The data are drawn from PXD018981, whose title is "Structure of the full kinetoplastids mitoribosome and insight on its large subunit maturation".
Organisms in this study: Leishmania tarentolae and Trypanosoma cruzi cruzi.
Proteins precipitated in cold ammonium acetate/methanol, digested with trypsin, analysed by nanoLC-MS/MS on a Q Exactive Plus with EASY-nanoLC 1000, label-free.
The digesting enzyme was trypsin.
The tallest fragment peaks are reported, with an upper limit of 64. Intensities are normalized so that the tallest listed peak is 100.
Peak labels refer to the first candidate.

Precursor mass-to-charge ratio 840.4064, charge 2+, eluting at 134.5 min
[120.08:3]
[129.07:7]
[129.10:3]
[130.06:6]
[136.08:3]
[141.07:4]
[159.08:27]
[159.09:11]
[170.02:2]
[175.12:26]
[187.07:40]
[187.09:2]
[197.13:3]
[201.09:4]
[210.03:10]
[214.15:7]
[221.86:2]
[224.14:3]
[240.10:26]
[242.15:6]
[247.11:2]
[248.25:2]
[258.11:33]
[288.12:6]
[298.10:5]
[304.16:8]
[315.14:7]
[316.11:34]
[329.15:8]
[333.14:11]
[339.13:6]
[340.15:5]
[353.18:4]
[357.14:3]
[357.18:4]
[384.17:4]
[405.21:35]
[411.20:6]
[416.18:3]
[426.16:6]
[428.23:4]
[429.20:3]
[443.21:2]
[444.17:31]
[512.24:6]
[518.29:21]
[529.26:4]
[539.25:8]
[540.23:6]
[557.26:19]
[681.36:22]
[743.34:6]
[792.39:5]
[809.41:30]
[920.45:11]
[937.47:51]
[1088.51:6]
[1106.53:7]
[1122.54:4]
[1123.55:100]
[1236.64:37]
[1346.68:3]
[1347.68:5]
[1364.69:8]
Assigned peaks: 175.12 is y1; 304.16 is y2; 405.21 is y3; 518.29 is y4; 681.36 is y5; 809.41 is y6; 937.47 is y7; 1123.55 is y8; 1236.64 is y9; 1364.69 is y10; 187.07 is b2; 316.11 is b3; 444.17 is b4; 557.26 is b5; 743.34 is b6; 792.39 is y6-17; 920.45 is y7-17; 1106.53 is y8-17; 1346.68 is y10-18; 298.10 is b3-18; 426.16 is b4-18; 540.23 is b5-17; 159.08 is a2; 288.12 is a3; 416.18 is a4; 529.26 is a5; 201.09 is int AE; 214.15 is int QL-28; 240.10 is int EQ-18; 242.15 is int QL; 258.11 is int EQ; 315.14 is int WQ; 329.15 is int AEQ; 443.21 is int WQQ; 136.08 is imm. Y; 159.09 is imm. W; 1347.68 is y10-18 M+1
Peptide call: DAEQLWQQYITER (confidence 0.99)
Modified residues: none
Formula: C74H110N20O25
Precursor error: +1.9 ppm
Explained intensity: 84%
Backbone bonds with an ion: 11 of 12
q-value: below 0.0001
Protein's organism: Leishmania tarentolae
Order taken from the database: D1-A2